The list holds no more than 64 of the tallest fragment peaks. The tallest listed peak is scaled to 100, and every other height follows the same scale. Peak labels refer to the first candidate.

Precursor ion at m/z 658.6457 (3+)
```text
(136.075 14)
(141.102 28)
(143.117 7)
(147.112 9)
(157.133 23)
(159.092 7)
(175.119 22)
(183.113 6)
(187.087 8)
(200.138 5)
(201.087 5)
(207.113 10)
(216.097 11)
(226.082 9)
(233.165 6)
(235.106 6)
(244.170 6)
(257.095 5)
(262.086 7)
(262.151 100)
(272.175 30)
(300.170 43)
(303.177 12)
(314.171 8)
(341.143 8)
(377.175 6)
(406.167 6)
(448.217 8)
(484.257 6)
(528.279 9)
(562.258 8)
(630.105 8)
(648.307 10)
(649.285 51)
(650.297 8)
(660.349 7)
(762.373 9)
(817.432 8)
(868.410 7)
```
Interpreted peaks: 175.119: y1 +R, 262.151: y2 +S, 377.175: y3 +N(+0.98), 448.217: y4 +A, 562.258: y5 +N, 649.285: y6 +S, 762.373: y7 +I, 300.170: b2 +IW, 528.279: b4 +LD, 868.410: b7 +PNE, 216.097: y4-NH3^2+, 272.175: a2, 341.143: internal PNE, 159.092: immonium W
ID: IWLDPNETNEISNAN(+0.98)SR
Assignment confidence: 99%
Formula: C83H128N24O32 | Intensity explained: 59% | Bond coverage: 10 of 16 | Protein match: Ribosomal protein L19 (TRIADDRAFT_64417, B3SDH9)

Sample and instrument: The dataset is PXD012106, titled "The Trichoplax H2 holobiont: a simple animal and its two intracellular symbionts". Sample from Trichoplax sp. H2. The protein sample was treated with trypsin for digestion. Setup: Q Exactive, HCD.